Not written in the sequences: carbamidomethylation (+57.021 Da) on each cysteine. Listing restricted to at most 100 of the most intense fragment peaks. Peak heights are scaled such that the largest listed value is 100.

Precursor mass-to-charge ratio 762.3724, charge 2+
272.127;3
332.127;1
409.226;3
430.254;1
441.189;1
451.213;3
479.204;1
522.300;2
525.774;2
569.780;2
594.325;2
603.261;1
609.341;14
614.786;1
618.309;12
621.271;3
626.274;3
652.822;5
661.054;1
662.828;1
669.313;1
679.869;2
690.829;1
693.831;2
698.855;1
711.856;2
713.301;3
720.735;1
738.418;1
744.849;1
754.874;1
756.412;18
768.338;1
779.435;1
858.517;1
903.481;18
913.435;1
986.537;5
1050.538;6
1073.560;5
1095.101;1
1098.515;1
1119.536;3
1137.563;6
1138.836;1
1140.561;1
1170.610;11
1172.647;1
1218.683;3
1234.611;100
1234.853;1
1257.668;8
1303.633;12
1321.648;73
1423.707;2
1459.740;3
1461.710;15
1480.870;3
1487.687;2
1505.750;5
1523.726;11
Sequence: TTSPSM[Oxidation]FFSLFSR 99%
PTMs: oxidation on M6 | Elemental formula: C69H102N16O21S | Precursor error: +11.6 ppm | Backbone bonds with an ion: 10 of 12 | Order not shown by the fragments: F11-R13
Fragment assignments: 272.127 -> b3-H2O | 409.226 -> y3 | 479.204 -> internal PSM[Oxidation]F | 522.300 -> y4 | 525.774 -> y8++ | 603.261 -> b6-H2O | 609.341 -> y5 | 621.271 -> b6 | 626.274 -> internal PSM[Oxidation]FF | 652.822 -> y11-NH3++ | 711.856 -> y12++ | 713.301 -> internal PSM[Oxidation]FFS | 756.412 -> y6 | 768.338 -> b7 | 903.481 -> y7 | 1050.538 -> y8 | 1073.560 -> y9-CH4SO | 1119.536 -> y9-H2O | 1137.563 -> y9 | 1170.610 -> y10-CH4SO | 1234.611 -> y10 | 1303.633 -> y11-H2O | 1321.648 -> y11

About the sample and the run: Species of origin: Mus musculus. The study asks how protein neddylation (NEDD8 conjugation, dependent on NAE1) shapes CD8+ T-cell anti-tumor function. Proteomes of activated NAE1-knockout CD8+ T cells and of CD8+ T cells treated with the neddylation inhibitor MLN4924 were compared with controls, and NEDD8 interactors were examined. Experimental condition: extract: SDS-PAGE lane, in-gel tryptic digest. For digestion, trypsin was used. Acquired on timsTOF Pro.